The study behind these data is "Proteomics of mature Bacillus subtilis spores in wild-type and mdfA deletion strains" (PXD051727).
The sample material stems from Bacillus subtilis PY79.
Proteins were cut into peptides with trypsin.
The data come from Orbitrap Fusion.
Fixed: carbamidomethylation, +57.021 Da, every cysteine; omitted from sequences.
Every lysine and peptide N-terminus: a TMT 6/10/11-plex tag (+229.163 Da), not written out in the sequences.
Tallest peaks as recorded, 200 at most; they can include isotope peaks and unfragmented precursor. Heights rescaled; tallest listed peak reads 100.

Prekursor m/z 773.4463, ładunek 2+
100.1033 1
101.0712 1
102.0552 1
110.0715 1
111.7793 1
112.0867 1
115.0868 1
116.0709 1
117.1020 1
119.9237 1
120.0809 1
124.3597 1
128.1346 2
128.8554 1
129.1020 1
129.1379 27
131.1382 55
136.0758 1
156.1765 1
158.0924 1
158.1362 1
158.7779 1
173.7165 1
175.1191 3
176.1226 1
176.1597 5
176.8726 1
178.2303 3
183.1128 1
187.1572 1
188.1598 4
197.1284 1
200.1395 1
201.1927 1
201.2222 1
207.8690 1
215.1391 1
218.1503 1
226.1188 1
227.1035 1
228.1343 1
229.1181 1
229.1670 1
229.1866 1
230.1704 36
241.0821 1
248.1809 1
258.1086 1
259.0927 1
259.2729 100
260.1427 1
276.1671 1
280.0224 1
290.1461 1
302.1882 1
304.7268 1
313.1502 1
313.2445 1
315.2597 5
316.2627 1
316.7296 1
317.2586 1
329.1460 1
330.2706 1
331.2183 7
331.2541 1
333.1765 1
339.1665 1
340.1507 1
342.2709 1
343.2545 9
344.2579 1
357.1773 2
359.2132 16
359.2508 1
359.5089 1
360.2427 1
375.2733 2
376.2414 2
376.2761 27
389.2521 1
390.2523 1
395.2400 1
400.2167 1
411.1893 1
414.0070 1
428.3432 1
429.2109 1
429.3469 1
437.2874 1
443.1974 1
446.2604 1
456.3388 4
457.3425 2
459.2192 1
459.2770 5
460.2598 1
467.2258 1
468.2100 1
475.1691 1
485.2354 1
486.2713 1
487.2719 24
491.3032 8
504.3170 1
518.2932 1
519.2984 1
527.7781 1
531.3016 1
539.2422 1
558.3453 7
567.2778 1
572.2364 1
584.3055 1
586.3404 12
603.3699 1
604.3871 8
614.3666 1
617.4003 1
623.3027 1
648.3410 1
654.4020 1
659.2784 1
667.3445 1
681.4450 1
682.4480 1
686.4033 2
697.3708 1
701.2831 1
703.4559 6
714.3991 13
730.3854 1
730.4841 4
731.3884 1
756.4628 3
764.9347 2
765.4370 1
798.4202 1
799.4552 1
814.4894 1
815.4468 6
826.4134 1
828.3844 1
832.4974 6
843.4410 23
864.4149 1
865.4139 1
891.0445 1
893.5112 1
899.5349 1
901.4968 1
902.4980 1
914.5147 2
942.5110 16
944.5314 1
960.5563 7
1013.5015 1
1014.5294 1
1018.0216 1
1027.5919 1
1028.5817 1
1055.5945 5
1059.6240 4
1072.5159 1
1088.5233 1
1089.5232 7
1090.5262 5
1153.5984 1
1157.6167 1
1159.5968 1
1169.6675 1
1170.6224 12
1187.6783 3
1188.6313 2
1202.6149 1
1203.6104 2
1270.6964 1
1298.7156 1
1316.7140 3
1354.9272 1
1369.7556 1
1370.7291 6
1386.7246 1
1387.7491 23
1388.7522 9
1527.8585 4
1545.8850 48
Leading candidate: EQVQEVLDK
Probability: 99%
Other candidates: n/a
Taxon: Bacillus subtilis; Observed mass: 1544.878 Da; Order not shown by the fragments: none
Annotated peaks: imm(Q) (101.07) | imm(E) (102.06) | tag reporter (128.13) | tag reporter (129.14) | tag reporter (131.14) | int QV-CO (200.14) | int QV (228.13) | int EV (229.12) | intact tag (230.17) | int QE (258.11) | a1 (331.22) | int VQE-H2O (339.17) | int VQE (357.18) | b1 (359.21) | y1-NH3 (359.25) | y1 (376.28) | a2 (459.28) | int QVQE (485.24) | b2 (487.27) | y2 (491.30) | a3 (558.35) | b3 (586.34) | y3 (604.39) | a4 (686.40) | b4-NH3 (697.37) | y4 (703.46) | b4 (714.40) | parent-NH3 2+ (764.93) | parent-NH3 2+ isotope (765.44) | y5-H2O (814.49) | a5 (815.45) | b5-NH3 (826.41) | y5 (832.50) | b5 (843.44) | a6 (914.51) | b6 (942.51) | y6 (960.56) | b7 (1055.59) | y7 (1059.62) | b8-NH3 (1153.60) | y8-H2O (1169.67) | b8 (1170.62) | y8 (1187.68) | parent (1545.89)